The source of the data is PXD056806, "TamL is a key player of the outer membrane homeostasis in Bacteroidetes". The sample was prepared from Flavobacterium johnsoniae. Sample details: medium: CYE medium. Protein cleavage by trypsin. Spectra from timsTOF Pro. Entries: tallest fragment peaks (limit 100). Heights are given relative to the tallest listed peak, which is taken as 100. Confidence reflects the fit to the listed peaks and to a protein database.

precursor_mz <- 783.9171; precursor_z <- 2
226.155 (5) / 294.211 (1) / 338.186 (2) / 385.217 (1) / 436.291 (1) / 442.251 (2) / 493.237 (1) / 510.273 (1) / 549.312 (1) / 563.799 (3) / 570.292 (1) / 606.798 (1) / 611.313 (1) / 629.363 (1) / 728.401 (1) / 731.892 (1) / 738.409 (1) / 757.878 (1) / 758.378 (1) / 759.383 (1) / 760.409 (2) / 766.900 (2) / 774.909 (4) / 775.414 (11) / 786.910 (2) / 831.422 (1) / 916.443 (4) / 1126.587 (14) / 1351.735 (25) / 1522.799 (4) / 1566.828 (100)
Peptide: NTPKPLSAFTTAYR (prob. 99%)
Elemental formula: C71H111N19O21; Calculated mass: 1565.8202 Da; Mass error: -0.3 ppm; Explained intensity: 85%; Protein: TonB-linked outer membrane protein, SusC/RagA family (SAMN05444388_10450, A0A1M5M556); Residues: 353-366; Precursor neutral mass: 1565.820 Da; Order not fixed by the main ion series: N1-T2, P3-K4, P5-L6, T11-A12, Y13-R14
Fragment ions:
m/z 1566.828: parent
m/z 1351.735: y12
m/z 1126.587: y10
m/z 775.414: parent-NH3²⁺
m/z 774.909: parent-H2O²⁺
m/z 916.443: y8
m/z 563.799: y10²⁺
m/z 338.186: y2
m/z 758.378: y6
m/z 611.313: y5
m/z 738.409: b7
m/z 436.291: internal-PKPL
m/z 510.273: y4
m/z 493.237: y4-NH3